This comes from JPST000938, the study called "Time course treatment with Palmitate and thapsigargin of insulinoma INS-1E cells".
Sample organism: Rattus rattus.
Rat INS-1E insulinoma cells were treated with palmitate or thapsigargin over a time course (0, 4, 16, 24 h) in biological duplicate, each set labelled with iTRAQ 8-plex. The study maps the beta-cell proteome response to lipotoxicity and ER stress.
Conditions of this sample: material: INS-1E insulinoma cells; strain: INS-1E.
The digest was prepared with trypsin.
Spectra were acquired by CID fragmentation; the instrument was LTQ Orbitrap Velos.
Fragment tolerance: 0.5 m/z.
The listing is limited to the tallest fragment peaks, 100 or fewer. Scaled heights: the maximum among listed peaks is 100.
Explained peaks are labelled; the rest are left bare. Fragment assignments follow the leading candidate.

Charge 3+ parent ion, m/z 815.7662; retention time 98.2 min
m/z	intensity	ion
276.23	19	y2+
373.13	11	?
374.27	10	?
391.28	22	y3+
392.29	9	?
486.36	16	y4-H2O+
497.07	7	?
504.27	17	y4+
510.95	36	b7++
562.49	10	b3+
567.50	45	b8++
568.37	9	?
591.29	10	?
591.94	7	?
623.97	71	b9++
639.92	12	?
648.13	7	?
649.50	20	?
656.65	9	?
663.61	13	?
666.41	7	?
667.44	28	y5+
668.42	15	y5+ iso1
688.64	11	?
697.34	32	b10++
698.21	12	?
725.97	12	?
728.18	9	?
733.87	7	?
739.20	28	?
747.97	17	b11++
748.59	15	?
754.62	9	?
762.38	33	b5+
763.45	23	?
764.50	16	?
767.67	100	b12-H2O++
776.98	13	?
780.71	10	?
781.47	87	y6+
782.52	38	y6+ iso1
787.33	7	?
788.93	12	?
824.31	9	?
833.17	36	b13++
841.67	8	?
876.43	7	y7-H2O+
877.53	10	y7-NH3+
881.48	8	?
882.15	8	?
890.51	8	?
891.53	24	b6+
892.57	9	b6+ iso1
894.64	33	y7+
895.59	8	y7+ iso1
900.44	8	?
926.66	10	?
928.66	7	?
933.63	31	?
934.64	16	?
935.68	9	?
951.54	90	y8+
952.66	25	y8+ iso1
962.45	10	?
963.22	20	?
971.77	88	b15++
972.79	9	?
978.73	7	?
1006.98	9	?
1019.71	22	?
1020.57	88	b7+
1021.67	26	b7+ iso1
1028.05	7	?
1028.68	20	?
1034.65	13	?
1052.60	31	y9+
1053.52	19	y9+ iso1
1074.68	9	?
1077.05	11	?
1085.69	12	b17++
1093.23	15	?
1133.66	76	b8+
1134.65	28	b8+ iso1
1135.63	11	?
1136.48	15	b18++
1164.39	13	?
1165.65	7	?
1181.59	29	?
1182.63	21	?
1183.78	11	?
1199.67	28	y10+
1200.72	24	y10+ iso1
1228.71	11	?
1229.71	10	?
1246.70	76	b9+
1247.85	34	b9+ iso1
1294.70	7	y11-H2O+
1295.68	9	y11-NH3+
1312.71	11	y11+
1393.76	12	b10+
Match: [+304.2054]-SGLTVEELIM[+15.9949]TGINYLDTR
Match probability: 99%
Modified residues: an iTRAQ 8-plex tag on the N-terminus and oxidation on M10 | Chemical formula: C99[13C]7H177N26[15N]O36S | Error: -0.3 ppm | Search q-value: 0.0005 | Precursor neutral mass: 2444.277 Da | Stretches of unproven order: S1-L3, T4-V5